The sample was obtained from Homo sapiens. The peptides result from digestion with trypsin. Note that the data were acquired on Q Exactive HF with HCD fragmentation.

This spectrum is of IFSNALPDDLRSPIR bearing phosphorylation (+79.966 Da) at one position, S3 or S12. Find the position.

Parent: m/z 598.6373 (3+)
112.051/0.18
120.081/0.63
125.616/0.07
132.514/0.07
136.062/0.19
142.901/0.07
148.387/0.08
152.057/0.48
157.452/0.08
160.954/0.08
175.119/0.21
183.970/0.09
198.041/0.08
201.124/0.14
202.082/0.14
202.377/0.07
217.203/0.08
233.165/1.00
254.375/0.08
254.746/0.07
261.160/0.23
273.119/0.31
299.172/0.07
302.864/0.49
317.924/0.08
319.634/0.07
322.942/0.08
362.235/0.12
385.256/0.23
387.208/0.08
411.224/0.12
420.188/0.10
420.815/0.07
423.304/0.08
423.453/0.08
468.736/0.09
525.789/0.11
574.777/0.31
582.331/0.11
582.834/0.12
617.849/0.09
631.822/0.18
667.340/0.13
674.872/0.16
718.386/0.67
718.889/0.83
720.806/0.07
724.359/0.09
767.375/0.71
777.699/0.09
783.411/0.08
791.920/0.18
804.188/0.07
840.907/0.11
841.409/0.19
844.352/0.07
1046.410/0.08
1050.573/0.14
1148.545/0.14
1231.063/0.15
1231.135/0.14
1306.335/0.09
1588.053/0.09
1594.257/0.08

Supporting ion data: y6++ at 411.224, y9++ at 574.777 and y9 at 1148.545. Fit: S12, not S3. So it is S12: IFSNALPDDLRS(ph)PIR.

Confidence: 0.99
Identified fragments: 175.119 -> y1 | 385.256 -> y3 | 411.224 -> y6++ | 468.736 -> y7++ | 1148.545 -> y9 | 574.777 -> y9++ | 767.375 -> y13++ | 840.907 -> y14++ | 261.160 -> b2 | 362.235 -> y6-H3PO4++ | 1050.573 -> y9-H3PO4 | 525.789 -> y9-H3PO4++ | 582.331 -> y10-H3PO4++ | 617.849 -> y11-H3PO4++ | 674.872 -> y12-H3PO4++ | 718.386 -> y13-H3PO4++ | 791.920 -> y14-H3PO4++ | 841.409 -> b8-NH3 | 233.165 -> a2 | 202.082 -> internal SN | 273.119 -> internal SNA | 299.172 -> internal NAL | 420.188 -> internal FSNA | 120.081 -> immonium F | 582.834 -> y10-H3PO4++ isotope | 718.889 -> y13-H3PO4++ isotope